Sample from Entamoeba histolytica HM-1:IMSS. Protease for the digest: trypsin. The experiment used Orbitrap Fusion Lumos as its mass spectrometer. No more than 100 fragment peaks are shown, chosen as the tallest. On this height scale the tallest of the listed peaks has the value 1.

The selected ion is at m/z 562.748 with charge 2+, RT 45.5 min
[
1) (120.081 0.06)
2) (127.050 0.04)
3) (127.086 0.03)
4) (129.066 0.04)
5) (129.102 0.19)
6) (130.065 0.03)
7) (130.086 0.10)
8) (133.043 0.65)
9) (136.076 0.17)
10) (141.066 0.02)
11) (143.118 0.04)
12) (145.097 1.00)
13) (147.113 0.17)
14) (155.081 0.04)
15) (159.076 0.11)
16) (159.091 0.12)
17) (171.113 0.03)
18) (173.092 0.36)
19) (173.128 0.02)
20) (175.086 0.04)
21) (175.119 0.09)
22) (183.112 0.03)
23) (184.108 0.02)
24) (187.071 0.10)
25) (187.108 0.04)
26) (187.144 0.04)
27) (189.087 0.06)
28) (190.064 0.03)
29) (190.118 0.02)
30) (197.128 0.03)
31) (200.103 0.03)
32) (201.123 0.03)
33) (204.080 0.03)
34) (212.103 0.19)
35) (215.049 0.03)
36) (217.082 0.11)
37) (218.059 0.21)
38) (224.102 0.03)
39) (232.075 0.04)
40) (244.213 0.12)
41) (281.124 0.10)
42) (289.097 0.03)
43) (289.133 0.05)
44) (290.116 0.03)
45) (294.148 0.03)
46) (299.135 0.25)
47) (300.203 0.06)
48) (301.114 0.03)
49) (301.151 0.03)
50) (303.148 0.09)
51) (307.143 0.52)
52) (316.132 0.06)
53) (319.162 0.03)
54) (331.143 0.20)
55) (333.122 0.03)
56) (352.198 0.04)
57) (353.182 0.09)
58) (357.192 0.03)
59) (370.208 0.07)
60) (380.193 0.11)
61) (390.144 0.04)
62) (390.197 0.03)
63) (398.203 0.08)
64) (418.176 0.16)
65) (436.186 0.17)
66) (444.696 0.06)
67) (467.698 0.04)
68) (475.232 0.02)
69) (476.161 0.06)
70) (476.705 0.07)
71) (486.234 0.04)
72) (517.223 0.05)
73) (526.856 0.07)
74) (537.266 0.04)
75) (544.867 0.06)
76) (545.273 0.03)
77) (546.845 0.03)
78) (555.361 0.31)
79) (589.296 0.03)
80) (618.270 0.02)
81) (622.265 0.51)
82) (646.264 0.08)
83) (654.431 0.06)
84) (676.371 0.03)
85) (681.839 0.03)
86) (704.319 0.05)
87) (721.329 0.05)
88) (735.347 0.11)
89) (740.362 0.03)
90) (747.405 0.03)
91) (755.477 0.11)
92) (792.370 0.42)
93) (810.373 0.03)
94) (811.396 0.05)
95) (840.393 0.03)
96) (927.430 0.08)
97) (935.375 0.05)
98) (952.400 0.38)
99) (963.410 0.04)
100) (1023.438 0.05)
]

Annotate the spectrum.
147.113 is y1; 307.143 is y2; 436.186 is y3; 622.265 is y4; 735.347 is y5; 792.370 is y6; 952.400 is y7; 476.705 is y7^2; 1023.438 is y8; 173.092 is b2; 333.122 is b3; 390.144 is b4; 129.102 is y1-H2O; 130.086 is y1-NH3; 289.133 is y2-H2O; 290.116 is y2-NH3; 418.176 is y3-H2O; 935.375 is y7-NH3; 467.698 is y7-H2O^2; 155.081 is b2-H2O; 145.097 is a2; 143.118 is internal GI-CO; 171.113 is internal GI; 190.064 is internal C(cam)G-CO; 204.080 is internal AC(cam)-CO; 218.059 is internal C(cam)G; 232.075 is internal AC(cam); 289.097 is internal AC(cam)G; 316.132 is internal WE; 331.143 is internal C(cam)GI; 357.192 is internal GIW; 476.161 is internal WEC(cam); 486.234 is internal GIWE; 517.223 is internal C(cam)GIW; 133.043 is Imm-C(cam); 159.091 is Imm-W

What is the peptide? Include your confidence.
TAC(cam)GIWEC(cam)K - 0.99

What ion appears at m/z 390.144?
Ion b4 is the peak at m/z 390.144: the first 4 residues (TACG), charge 1+.

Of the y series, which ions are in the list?
y1, y2, y3, y4, y5, y6, y7 and y8.

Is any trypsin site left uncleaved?
Zero.

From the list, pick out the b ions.
b2, b3 and b4.